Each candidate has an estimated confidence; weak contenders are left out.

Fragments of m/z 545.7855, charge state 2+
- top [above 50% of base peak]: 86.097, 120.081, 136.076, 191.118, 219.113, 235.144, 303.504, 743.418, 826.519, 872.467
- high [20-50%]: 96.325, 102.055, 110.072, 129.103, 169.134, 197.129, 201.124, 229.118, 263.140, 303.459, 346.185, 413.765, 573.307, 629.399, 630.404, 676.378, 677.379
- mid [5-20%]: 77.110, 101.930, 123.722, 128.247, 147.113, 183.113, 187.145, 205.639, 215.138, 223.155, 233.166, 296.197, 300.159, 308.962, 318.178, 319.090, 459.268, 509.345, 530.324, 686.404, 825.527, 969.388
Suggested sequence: AFEGLNLGNR
Est. probability: 99%
Calculated monoisotopic mass: 1089.5567 Da
Mass error: -0.2 ppm
From protein: procollagen-proline 4-dioxygenase (PH4alphaEFB, Q9VA69)
Protein positions: 451-460
Species: Drosophila melanogaster
Order not shown by the fragments: A1-F2, G8-R10
Fragment matches:
- y3, 346.185
- y4, 459.268
- y5, 573.307
- y6, 686.404
- y7, 743.418
- y8, 872.467
- b2, 219.113
- a2, 191.118
- int EGL, 300.159
- imm(L/I), 86.097
- imm(E), 102.055
- imm(F), 120.081

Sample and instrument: The sample was taken from Drosophila melanogaster. Sample details: material: cultured cells; medium: Schneider's Drosophila medium; time: 48 h. The protease used was trypsin. Data were collected with HCD fragmentation on Q Exactive HF.